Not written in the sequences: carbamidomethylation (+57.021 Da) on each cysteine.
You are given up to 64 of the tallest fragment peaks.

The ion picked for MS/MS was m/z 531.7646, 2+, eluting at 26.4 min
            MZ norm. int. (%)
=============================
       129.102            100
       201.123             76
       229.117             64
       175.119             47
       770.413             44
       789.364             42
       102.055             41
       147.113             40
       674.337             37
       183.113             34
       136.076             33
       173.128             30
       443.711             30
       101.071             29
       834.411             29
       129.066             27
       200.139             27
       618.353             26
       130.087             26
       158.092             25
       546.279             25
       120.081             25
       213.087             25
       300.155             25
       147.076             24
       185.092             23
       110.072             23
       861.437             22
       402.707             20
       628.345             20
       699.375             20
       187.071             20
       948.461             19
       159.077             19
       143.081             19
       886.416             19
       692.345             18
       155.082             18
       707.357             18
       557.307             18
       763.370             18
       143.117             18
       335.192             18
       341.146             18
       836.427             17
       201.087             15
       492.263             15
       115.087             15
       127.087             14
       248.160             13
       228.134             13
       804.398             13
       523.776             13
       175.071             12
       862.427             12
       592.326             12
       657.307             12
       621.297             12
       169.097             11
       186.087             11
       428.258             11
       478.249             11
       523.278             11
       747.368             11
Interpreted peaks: {"y1": 175.119, "y4": 492.263, "y5": 621.297, "y6": 692.345, "y7": 763.370, "y8": 834.411, "b2": 229.117, "b3": 300.155, "y1-NH3": 158.092, "y4-CH4SO": 428.258, "y5-CH4SO": 557.307, "y6-CH4SO": 628.345, "y6-H2O": 674.337, "y7-CH4SO": 699.375, "y8-CH4SO": 770.413, "a2": 201.123, "imm. E": 102.055}
Likeliest peptide: VEAAAEVAM(+15.99)R
Chance of being right: 0.99
Mods: oxidation on M9; Elemental formula: C43H75N13O16S; Monoisotopic mass: 1061.5175 Da; Precursor error: -2.7 ppm; Intensity explained: 33%; Bond coverage: 6 of 9; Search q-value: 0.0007; Species: Chlorella vulgaris; Precursor neutral mass: 1061.515 Da

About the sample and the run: The sample originates from Chlorella vulgaris. Pellets bead-homogenised in TRIS/NaCl/TCEP buffer with CHAPS rinse; acetone precipitation, TCEP reduction, iodoacetamide alkylation, trypsin digestion, C18 stage-tip desalting; nano-LC reversed-phase C18 245 min gradient on Q Exactive, DDA Top10 HCD, label-free. Experimental condition: material: whole cells; treatment: spark discharge; extract: pellet; time: directly processed. enzyme=trypsin. Instrument: Q Exactive, HCD.